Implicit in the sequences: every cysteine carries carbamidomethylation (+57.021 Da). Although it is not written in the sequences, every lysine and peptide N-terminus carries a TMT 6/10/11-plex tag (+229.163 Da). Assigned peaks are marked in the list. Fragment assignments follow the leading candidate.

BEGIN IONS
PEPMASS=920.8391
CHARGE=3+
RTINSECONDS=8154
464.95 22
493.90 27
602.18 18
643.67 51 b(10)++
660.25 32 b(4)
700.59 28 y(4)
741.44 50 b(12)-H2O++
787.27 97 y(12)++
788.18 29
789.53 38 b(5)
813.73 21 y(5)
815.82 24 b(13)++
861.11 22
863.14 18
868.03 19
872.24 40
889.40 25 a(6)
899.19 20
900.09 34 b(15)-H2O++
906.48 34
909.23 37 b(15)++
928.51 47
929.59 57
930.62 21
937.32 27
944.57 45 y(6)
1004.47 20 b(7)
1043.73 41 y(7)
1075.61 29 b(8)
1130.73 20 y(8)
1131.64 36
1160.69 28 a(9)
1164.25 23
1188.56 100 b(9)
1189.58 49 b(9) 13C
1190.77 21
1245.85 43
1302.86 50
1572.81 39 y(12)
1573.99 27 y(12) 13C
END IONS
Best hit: EATEEQSALPTLMSVMLAKPR
Confidence: 0.99
Alternative assignments: nothing close
Mods: only the fixed ones
Source protein: Serine/threonine-protein kinase tousled-like 2 (TLK2, Q86UE8)
Organism: Homo sapiens
Observed mass: 2759.495 Da

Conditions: The sample under study is from Homo sapiens. Sample conditions: fraction: 2. Proteins were digested with trypsin. Spectra from Orbitrap Fusion Lumos, fragmentation method CID. Low-resolution MS/MS; allow 0.5 m/z on fragment masses.